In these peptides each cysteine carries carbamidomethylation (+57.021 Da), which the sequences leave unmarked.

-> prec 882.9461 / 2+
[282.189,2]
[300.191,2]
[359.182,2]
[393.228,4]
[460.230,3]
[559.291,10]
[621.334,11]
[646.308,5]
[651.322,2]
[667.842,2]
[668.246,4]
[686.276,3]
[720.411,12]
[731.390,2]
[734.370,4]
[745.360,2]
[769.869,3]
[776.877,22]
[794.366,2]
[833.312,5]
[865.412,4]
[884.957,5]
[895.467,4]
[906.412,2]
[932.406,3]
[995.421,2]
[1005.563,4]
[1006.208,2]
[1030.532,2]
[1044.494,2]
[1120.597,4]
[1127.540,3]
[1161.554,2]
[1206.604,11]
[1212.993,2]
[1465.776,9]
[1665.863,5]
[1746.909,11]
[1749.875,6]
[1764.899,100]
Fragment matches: 393.228 y3 +FAR, 621.334 y5 +EV, 720.411 y6 +V, 1206.604 y11, 667.842 y12(2+) +Q, 776.877 y14(2+) +SM, 300.191 b3 +VIS, 559.291 b5 +MQ, 932.406 b9, 1127.540 b11-NH3, 1764.899 p
Peptide: VISMQSDGNIVEVFAR [fairly confident, 90%]
Chemical formula: C76H125N21O25S
Monoisotopic mass: 1763.8876 Da
Mass error: -5.6 ppm
Explained intensity: 63%
Bond coverage: 8 of 15

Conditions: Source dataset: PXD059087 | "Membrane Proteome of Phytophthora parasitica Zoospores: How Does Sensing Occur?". This sample is of Phytophthora nicotianae origin. The sample: material: zoospore flagella membrane fraction; time: zoospore stage; medium: V8 liquid medium, then 2% water agar for 7 days, zoospores released in water; extract: membrane-enriched (Mem-PER), SDS-PAGE gel band in-gel tryptic digest. Digestion enzyme: trypsin. Note that the instrument was timsTOF Pro.